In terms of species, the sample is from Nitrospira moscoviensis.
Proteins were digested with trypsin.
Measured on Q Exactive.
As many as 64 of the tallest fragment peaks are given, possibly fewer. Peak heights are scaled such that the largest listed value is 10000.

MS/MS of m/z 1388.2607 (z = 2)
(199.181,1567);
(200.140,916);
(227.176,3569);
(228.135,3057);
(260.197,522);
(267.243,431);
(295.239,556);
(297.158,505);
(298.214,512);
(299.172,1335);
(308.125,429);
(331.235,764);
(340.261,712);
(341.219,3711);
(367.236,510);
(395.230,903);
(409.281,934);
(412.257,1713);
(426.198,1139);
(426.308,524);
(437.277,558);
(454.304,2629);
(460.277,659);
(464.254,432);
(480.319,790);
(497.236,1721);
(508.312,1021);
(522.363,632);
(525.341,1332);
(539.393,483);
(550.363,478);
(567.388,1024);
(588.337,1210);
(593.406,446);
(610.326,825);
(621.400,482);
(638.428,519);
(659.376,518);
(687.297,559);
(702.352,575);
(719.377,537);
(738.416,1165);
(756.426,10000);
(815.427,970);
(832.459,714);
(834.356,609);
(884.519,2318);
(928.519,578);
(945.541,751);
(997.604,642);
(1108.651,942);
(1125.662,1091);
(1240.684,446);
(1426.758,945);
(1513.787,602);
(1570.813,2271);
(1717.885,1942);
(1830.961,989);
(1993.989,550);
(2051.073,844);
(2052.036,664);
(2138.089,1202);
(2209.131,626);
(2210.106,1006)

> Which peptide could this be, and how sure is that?
LLINLASGYLFGSGEDQLKPAGAEALK, confident, 99%

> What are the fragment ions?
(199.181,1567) a2;
(200.140,916) int. IN-CO;
(227.176,3569) b2;
(228.135,3057) int. IN;
(260.197,522) y2;
(267.243,431) n/a;
(295.239,556) n/a;
(297.158,505) int. PAGA;
(298.214,512) n/a;
(299.172,1335) int. NLA;
(308.125,429) int. SGY;
(331.235,764) y3;
(340.261,712) b3;
(341.219,3711) int. LIN;
(367.236,510) n/a;
(395.230,903) n/a;
(409.281,934) n/a;
(412.257,1713) int. INLA;
(426.198,1139) int. PAGAE;
(426.308,524) a4;
(437.277,558) b4-NH3;
(454.304,2629) b4;
(460.277,659) y4;
(464.254,432) n/a;
(480.319,790) n/a;
(497.236,1721) int. PAGAEA;
(508.312,1021) n/a;
(522.363,632) n/a;
(525.341,1332) n/a;
(539.393,483) a5;
(550.363,478) b5-NH3;
(567.388,1024) b5;
(588.337,1210) y6;
(593.406,446) n/a;
(610.326,825) n/a;
(621.400,482) b6-NH3;
(638.428,519) b6;
(659.376,518) y7;
(687.297,559) n/a;
(702.352,575) n/a;
(719.377,537) n/a;
(738.416,1165) y8-H2O;
(756.426,10000) y8;
(815.427,970) n/a;
(832.459,714) n/a;
(834.356,609) n/a;
(884.519,2318) y9;
(928.519,578) b9-NH3;
(945.541,751) b9;
(997.604,642) y10;
(1108.651,942) y11-NH3;
(1125.662,1091) y11;
(1240.684,446) y12;
(1426.758,945) y14;
(1513.787,602) y15;
(1570.813,2271) y16;
(1717.885,1942) y17;
(1830.961,989) y18;
(1993.989,550) n/a;
(2051.073,844) y20;
(2052.036,664) n/a;
(2138.089,1202) y21;
(2209.131,626) y22;
(2210.106,1006) n/a

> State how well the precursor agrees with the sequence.
Expected m/z 1388.2500; deviation +7.7 ppm.

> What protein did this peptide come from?
Putative Outer membrane protein, OmpA/MotB family (NITMOv2_0198, A0A0K2G6R5), residues 298 to 324.

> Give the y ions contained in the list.
y2, y3, y4, y6, y7, y8, y9, y10, y11, y12, y14, y15, y16, y17, y18, y20, y21 and y22.

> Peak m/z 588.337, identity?
The ion at m/z 588.337 is y6, corresponding to the last 6 residues (GAEALK), charge 1+.